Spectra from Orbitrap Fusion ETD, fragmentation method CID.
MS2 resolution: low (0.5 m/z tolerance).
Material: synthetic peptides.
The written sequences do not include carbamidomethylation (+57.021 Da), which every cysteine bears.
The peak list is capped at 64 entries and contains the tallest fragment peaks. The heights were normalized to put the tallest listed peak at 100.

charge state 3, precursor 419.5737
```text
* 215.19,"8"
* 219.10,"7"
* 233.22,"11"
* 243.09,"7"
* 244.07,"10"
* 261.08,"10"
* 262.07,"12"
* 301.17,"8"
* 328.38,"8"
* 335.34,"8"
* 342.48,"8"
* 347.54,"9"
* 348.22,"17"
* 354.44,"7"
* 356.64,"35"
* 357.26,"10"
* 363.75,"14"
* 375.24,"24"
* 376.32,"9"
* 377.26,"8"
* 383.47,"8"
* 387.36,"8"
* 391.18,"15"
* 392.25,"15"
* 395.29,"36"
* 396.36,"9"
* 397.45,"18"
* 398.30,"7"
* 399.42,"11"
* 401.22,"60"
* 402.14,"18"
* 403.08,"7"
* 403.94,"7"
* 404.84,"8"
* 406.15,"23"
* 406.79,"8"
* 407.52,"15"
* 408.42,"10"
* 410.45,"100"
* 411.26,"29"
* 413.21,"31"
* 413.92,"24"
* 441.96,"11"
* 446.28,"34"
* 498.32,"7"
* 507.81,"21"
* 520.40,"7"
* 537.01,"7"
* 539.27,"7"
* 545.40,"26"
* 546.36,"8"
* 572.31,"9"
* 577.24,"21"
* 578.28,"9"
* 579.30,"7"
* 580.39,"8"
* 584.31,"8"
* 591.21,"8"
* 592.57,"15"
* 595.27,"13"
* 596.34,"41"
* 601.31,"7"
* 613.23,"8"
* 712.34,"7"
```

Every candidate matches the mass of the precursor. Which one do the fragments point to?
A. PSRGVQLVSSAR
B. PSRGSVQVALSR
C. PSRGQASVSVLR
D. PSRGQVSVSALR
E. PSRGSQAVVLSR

Which one? B, PSRGSVQVALSR.

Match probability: 0.99
Fragment ions:
b5^2+	243.09
y2	262.07
b7^2+	356.64
y3	375.24
b8^2+	406.15
parent-H2O^3+	413.92
b9^2+	441.96
y4	446.28
b10^2+	498.32
y10^2+	537.01
y5	545.40
y5 iso1	546.36
y11^2+	580.39
b6	584.31
b7	712.34